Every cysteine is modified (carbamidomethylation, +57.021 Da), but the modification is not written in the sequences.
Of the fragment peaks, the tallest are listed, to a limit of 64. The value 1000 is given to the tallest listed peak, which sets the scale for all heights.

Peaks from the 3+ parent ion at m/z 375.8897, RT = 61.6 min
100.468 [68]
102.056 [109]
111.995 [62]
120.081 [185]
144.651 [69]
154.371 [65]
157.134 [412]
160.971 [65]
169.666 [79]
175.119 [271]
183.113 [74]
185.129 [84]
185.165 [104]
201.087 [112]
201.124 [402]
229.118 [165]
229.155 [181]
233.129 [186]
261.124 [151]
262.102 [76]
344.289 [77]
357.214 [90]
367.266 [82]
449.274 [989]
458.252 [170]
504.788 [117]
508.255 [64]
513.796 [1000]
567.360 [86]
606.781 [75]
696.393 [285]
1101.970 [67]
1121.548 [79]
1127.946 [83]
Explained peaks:
513.80: y_8^2
449.27: y_7^2
157.13: int AI-CO
201.12: a_2
696.39: y_5-NH3
175.12: y_1
458.25: y_3
229.12: b_2
504.79: y_8-H2O^2
201.09: int EA
102.06: Imm-E
357.21: y_5^2
185.13: int AI
Best hit: VEAIVRPWR
Posterior probability: 99%
PTMs: none; Calculated monoisotopic mass: 1124.6455 Da; Precursor error: +1.6 ppm; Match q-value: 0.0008; Order not shown by the fragments: A3-I4, V5-R6, P7-W8

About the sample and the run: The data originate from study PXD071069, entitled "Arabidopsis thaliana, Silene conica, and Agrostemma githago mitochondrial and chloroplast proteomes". Conditions of this sample: organism: Arabidopsis thaliana; strain: Col-0; material: purified chloroplasts from rosette leaves; time: about 9 weeks after sowing; medium: potting mix, short day (10 h light); extract: PreOmics iST lysis, S-trap tryptic digest. For digestion, trypsin was used. Precursors were fragmented using HCD; instrument: Q Exactive HF.